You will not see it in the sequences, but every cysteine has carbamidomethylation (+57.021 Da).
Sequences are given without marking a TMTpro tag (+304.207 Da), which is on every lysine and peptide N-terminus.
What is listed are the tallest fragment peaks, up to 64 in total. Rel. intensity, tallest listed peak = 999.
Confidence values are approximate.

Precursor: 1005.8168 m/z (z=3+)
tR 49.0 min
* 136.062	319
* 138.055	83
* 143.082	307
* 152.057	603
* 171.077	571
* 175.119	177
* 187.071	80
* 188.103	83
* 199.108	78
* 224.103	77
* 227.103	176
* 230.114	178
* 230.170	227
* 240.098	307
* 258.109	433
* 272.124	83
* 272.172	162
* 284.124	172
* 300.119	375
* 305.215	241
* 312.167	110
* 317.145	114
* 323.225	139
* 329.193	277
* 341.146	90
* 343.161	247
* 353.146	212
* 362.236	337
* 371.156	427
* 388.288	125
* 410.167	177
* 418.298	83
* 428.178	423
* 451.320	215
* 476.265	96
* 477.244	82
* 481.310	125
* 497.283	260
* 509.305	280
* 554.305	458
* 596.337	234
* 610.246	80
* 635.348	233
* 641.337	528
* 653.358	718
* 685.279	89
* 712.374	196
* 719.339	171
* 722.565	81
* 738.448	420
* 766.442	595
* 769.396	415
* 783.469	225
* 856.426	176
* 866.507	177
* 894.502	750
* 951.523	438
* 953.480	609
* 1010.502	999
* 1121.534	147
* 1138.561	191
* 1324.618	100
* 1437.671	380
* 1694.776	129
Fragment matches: 143.082: internal GP[Oxidation]-CO | 171.077: internal GP[Oxidation] | 175.119: y1 | 187.071: internal GE | 199.108: internal P[Oxidation]P[Oxidation]-CO | 227.103: internal P[Oxidation]P[Oxidation] | 230.114: internal EQ-CO | 240.098: internal EQ-H2O | 258.109: internal EQ | 272.172: y2 | 284.124: internal GP[Oxidation]P[Oxidation] | 300.119: internal P[Oxidation]GE | 305.215: whole tag | 312.167: y3-NH3 | 329.193: y3 | 341.146: internal GP[Oxidation]P[Oxidation]G | 362.236: b1 | 371.156: internal P[Oxidation]P[Oxidation]GS | 428.178: internal P[Oxidation]GEQ | 477.244: y11++ | 481.310: a2 | 497.283: y5 | 509.305: b2 | 554.305: y6 | 596.337: b3 | 635.348: b4-H2O | 641.337: y7 | 653.358: b4 | 712.374: y8 | 719.339: y16++ | 738.448: a5 | 766.442: b5 | 769.396: y9 | 856.426: y10 | 866.507: a6 | 894.502: b6 | 951.523: b7 | 953.480: y11 | 1010.502: y12 | 1121.534: y13-NH3 | 1138.561: y13 | 1324.618: y15 | 1437.671: y16 | 1694.776: y19
Proposed peptide: GFSGLQGP[Oxidation]P[Oxidation]GSP[Oxidation]GSP[Oxidation]GEQGPSGASGPAGPR
Match confidence: 70%
Neutral mass: 3014.429 Da

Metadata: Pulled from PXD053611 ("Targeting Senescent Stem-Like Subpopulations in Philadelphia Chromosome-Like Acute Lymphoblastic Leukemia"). The sample is from Mus musculus. Cells were lysed, digested, desalted and labelled with TMT16, then pooled. The pool was separated by high-pH HPLC into 40 fractions concatenated to 20. Phosphopeptides were enriched with TiO2 and analysed on a Q Exactive HF. Recorded for this sample: run type: fraction series; material: leukemia cells from xenograft; health: CRLF2-rearranged Ph-like B-cell acute lymphoblastic leukemia; treatment: ruxolitinib in vivo; extract: TiO2 phosphopeptide enrichment; mixed channels: ruxolitinib 0, 3, 7, 28, 56 days in two xenograft models; fraction: 15. The protease used was trypsin. Spectra were acquired by HCD fragmentation; the instrument was Q Exactive HF.